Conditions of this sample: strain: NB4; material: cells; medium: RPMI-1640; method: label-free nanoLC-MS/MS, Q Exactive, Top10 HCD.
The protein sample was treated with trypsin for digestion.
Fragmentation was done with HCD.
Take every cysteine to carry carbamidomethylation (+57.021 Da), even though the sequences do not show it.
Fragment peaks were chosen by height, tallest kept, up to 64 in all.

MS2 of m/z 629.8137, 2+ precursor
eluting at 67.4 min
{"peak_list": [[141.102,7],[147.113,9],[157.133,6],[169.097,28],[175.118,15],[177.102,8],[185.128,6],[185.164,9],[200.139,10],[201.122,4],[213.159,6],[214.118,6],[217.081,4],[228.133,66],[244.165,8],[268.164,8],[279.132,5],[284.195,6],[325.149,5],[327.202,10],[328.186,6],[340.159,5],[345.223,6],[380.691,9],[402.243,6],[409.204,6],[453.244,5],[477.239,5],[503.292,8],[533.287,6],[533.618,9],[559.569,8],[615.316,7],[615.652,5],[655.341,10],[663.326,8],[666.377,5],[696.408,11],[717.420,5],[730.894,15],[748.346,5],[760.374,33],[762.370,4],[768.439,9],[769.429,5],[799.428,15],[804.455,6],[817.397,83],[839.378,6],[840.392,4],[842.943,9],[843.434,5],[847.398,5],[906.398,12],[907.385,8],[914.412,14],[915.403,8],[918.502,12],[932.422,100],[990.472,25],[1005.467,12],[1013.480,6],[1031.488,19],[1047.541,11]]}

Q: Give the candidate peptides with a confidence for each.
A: [Carbamyl]-ALVDGPCTQVR, probability 99%

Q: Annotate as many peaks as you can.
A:
ion	m/z
y1	175.118
internal LV-CO	185.164
a2	200.139
internal LV	213.159
b2	228.133
b3	327.202
internal LVD	328.186
y6 2+	380.691
y3	402.243
y7 2+	409.204
y4	503.292
y5	663.326
y6	760.374
y7	817.397
y8-H2O	914.412
y8-NH3	915.403
y8	932.422
y9-H2O	1013.480
y9	1031.488